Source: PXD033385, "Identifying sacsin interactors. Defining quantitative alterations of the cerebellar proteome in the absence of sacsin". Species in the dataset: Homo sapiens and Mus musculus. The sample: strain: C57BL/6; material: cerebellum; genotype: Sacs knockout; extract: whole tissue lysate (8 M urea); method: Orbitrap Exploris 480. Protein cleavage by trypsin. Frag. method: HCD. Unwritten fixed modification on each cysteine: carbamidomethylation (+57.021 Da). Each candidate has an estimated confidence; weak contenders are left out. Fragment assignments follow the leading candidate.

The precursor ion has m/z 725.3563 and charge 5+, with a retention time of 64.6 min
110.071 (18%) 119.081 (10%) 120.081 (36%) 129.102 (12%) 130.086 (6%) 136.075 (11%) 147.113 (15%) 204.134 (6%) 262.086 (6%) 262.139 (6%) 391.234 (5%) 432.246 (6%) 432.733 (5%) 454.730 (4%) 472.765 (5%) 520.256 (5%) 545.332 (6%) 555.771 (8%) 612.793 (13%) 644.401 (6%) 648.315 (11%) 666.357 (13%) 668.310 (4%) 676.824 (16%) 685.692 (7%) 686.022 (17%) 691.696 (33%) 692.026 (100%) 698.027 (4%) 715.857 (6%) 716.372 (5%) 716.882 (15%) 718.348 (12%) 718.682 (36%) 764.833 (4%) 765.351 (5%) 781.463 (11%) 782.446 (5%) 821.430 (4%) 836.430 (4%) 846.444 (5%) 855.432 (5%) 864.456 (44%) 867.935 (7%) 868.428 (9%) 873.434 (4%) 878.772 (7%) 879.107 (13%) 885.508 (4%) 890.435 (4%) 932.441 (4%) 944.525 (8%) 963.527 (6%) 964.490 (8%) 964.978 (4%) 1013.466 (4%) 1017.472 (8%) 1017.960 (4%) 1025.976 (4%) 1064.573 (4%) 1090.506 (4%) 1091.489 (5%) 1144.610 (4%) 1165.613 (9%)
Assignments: 864.456: y(8) | 120.081: Imm-F | 110.071: Imm-H | 676.824: b(13)^2+ | 147.113: y(1) | 612.793: b(11)^2+ | 666.357: y(6) | 129.102: y(1)-H2O | 648.315: b(12)^2+ | 1165.613: y(11) | 555.771: b(10)^2+ | 130.086: y(1)-NH3 | 963.527: y(9) | 204.134: y(2) | 432.246: y(4) | 520.256: b(9)^2+ | 432.733: y(8)^2+ | 846.444: y(8)-H2O | 1064.573: y(10) | 1090.506: b(21)-H2O^2+ | 821.430: b(7) | 454.730: b(8)^2+ | 1025.976: b(20)^2+ | 668.310: b(13)-NH3^2+
Hits:
- HDREGLLSMANAGPNTNGSQFFITTVPTPHLDGK - 90%
Monoisotopic mass: 3621.7634 Da; Cleavages seen: 16 of 33; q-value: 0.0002; Neutral mass: 3621.745 Da; Order not shown by the fragments: H1-L7, P14-Q20, F21-I23, P27-T28, P29-H30, L31-D32